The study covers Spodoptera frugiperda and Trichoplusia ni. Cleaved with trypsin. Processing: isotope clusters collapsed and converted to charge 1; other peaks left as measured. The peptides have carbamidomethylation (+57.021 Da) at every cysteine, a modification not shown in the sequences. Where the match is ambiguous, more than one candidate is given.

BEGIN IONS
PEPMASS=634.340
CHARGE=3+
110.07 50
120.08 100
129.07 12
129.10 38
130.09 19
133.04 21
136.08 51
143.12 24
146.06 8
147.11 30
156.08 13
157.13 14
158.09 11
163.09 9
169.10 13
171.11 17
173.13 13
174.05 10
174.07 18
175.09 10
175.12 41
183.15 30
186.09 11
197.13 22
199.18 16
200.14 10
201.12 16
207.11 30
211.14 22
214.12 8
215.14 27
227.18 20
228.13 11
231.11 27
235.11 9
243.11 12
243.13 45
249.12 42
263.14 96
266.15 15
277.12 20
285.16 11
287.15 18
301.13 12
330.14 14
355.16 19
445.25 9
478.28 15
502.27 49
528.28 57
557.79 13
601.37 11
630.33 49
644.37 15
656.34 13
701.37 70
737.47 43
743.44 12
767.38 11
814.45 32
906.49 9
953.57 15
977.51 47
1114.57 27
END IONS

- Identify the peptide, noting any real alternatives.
  EFAVNLLHYLAGAGGAAAR - almost certain

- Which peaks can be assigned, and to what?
  immonium H (110.07), immonium F (120.08), int AG (129.07), immonium Y (136.08), int AV-28 (143.12), y1-17 (158.09), int AV (171.11), y1 (175.12), int LL-28 (199.18), int NL-28 (200.14), int VN (214.12), int LL (227.18), int NL (228.13), int GAGG (243.11), a2 (249.12), b2 (277.12), int AVN (285.16), int HY (301.13), b3-18 (330.14), y5 (445.25), int NLLH (478.28), y6 (502.27), y12^2 (557.79), y8 (630.33), b6-18 (656.34), y9 (701.37), y10 (814.45), b8-18 (906.49), y11 (977.51), y12 (1114.57)

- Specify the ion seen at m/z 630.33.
  m/z 630.33 represents y8, namely the last 8 residues (GAGGAAAR), charge 1+.

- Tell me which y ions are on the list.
  y1, y5, y6, y8, y9, y10, y11 and y12.

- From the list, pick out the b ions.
  b2.

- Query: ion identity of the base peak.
  mz=120.08; ion=immonium F; description=the immonium ion of phenylalanine